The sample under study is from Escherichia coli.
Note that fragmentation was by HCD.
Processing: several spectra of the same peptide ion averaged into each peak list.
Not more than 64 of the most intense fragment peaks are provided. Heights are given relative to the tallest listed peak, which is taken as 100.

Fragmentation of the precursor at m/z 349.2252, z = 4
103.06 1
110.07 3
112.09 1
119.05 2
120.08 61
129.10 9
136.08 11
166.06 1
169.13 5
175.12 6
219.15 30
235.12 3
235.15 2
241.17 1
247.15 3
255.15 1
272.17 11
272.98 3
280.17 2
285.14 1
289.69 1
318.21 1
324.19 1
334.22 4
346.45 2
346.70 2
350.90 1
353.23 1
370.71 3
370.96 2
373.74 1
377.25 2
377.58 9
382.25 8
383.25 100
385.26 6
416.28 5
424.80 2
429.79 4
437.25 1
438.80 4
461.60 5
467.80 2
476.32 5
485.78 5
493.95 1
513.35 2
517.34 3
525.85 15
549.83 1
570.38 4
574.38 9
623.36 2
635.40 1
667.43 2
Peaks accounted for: 175.12 -> y1+ +R, 272.17 -> y2+ +P, 385.26 -> y3+ +L, 513.35 -> y4+ +K, 570.38 -> y5+ +G, 667.43 -> y6+ +P, 334.22 -> y6++, 476.32 -> y8++ +RK, 525.85 -> y9++ +V, 350.90 -> y9+++, 574.38 -> y10++ +P, 383.25 -> y10+++, 416.28 -> y11+++ +V, 247.15 -> b2+ +FV, 255.15 -> y2-NH3+, 467.80 -> y8-NH3++, 517.34 -> y9-NH3++, 219.15 -> a2+, 353.23 -> internal-PVR, 382.25 -> internal-RKP, 635.40 -> internal-PVRKPG, 112.09 -> immonium R-NH3, 120.08 -> immonium F
Assignment: FVPVRKPGKLPR (high)
Modified residues: none; Calculated monoisotopic mass: 1392.8718 Da; Cleavages seen: 10 of 11; From protein: Adenine phosphoribosyltransferase (apt, P69503); Species: Escherichia coli